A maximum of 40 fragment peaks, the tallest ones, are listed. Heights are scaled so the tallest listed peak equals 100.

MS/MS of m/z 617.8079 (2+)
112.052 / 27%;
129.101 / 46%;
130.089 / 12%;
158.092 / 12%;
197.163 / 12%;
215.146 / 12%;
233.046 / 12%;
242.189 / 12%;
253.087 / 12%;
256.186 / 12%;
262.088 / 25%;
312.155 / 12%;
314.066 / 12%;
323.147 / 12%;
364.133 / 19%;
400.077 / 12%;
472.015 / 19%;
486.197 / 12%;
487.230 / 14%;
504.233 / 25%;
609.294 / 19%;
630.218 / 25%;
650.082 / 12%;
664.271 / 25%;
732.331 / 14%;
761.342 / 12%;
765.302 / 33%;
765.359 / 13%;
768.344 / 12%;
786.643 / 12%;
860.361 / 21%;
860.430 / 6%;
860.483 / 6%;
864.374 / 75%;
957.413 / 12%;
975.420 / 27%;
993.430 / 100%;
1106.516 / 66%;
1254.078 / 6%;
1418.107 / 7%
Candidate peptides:
1. KIEVTC[Carbamidomethyl]ENNK | firm, 99%
Molecular formula: C50H87N15O19S; Error: -0.9 ppm; Bond coverage: 6 of 9; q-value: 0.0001; Precursor neutral mass: 1233.601 Da
Fragment assignments: 129.101 is y1-H2O+, 242.189 is b2+, 262.088 is int. TC[Carbamidomethyl], 504.233 is y4+, 609.294 is precursor-NH3++, 664.271 is y5+, 860.430 is b7+, 864.374 is y7+, 975.420 is y8-H2O+, 993.430 is y8+, 1106.516 is y9+

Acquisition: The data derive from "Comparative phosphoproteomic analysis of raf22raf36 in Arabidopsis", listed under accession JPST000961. Source species: Arabidopsis thaliana. Proteins were cut into peptides with trypsin. Analysis was carried out on TripleTOF 5600.